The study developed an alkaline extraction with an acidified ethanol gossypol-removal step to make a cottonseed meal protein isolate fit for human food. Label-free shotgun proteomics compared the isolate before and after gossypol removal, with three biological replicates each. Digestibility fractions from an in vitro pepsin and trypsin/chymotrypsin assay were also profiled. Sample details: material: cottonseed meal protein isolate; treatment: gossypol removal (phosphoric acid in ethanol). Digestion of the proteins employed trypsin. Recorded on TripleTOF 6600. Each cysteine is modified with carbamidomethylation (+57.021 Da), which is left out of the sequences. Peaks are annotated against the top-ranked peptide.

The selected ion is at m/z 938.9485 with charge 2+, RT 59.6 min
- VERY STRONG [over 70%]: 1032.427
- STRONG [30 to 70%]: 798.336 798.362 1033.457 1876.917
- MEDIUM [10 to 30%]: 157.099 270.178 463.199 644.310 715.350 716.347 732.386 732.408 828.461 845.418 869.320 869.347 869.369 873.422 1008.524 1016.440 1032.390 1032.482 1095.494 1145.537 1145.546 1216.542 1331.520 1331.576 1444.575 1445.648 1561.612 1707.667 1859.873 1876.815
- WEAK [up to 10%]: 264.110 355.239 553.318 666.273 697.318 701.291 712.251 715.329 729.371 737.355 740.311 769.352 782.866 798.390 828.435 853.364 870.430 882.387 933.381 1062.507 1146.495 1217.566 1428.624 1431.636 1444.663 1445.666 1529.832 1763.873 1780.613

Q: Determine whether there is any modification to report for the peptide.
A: No.

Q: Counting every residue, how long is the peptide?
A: It has 16 residues.

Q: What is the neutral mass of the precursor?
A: With 1.00728 as the proton mass, (m/z − 1.00728) × 2 = 1875.882 Da.

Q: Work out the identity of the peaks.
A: 157.10 [b2], 270.18 [b3], 463.20 [int(YNNA)], 644.31 [b6-NH3], 701.29 [y5], 715.35 [b7-NH3], 798.34 [y6], 798.39 [b14-H2O^2], 828.44 [b8-NH3], 869.37 [y7], 1008.52 [b9], 1032.43 [y8], 1062.51 [b10-NH3], 1145.54 [y9], 1216.54 [y10], 1444.66 [y12], 1445.67 [y12 M+1]

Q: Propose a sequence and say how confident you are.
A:
1) GVLYNNAIYAPHWNMN (prob. 99%)